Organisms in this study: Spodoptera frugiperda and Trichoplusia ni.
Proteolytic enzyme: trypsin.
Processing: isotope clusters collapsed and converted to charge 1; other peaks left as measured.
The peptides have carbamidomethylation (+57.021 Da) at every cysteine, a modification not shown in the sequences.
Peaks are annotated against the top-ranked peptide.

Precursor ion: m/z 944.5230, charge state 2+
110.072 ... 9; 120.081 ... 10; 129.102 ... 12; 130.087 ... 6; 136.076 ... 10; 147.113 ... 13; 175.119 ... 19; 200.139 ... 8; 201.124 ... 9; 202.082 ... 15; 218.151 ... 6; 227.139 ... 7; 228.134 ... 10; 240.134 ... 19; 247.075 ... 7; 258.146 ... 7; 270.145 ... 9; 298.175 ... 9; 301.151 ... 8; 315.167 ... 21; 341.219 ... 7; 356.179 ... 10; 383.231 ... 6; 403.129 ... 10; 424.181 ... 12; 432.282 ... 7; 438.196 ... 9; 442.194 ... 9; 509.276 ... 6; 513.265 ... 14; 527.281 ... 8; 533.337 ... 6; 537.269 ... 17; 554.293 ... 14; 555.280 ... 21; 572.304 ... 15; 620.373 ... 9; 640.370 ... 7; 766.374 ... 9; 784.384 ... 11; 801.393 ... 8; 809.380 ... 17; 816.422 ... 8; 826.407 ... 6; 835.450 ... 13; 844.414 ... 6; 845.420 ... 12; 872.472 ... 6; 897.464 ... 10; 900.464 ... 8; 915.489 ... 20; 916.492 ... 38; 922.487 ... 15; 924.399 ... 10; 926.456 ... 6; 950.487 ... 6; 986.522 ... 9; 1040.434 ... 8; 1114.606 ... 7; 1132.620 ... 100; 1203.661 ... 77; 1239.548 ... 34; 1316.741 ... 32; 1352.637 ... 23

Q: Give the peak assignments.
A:
  147.11 y1 +K
  218.15 y2 +A
  432.28 y4 +TL
  533.34 y5 +T
  835.45 y8 +SQS
  922.49 y9 +S
  1132.62 y11 +PL
  1203.66 y12 +A
  1316.74 y13 +I
  258.15 b3 +GTV
  572.30 b6 +SNL
  129.10 y1-H2O
  130.09 y1-NH3
  200.14 y2-H2O
  201.12 y2-NH3
  509.28 y10-H2O²⁺
  1114.61 y11-H2O
  240.13 b3-H2O
  442.19 b5-NH3
  554.29 b6-H2O
  555.28 b6-NH3
  202.08 int. SN
  228.13 int. NL
  298.18 int. PLS
  301.15 int. VSN
  315.17 int. SNL
  341.22 int. NLI
  513.27 int. PLSSQ

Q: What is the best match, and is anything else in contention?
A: GTVSNLIAPLSSQSTTLAK (prob. 99%)